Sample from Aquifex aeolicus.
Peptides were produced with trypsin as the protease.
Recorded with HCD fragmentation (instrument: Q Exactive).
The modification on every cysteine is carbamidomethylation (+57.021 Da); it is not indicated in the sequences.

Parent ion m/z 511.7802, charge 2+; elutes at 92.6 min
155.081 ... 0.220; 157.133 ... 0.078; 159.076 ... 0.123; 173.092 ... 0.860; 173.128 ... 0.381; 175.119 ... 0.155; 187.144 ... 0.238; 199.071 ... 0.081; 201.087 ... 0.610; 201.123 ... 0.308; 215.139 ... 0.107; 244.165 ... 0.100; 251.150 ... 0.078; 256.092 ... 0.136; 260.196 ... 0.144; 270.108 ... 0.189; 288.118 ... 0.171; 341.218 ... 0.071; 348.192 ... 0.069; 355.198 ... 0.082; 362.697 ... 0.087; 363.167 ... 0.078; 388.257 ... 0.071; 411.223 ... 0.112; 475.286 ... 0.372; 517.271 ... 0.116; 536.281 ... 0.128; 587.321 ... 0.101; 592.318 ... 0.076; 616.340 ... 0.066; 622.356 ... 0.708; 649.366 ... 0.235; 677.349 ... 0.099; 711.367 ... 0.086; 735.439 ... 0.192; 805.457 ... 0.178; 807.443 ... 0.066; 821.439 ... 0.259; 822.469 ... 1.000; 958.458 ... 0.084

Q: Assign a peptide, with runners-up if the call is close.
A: AESLFSQLK [confident, 99%]

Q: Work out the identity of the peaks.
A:
173.092 a2
173.128 int(SL-CO)
201.087 b2
201.123 int(SL)
260.196 y2
270.108 b3-H2O
288.118 b3
348.192 int(SLF)
363.167 int(FSQ)
388.257 y3
475.286 y4
622.356 y5
735.439 y6
822.469 y7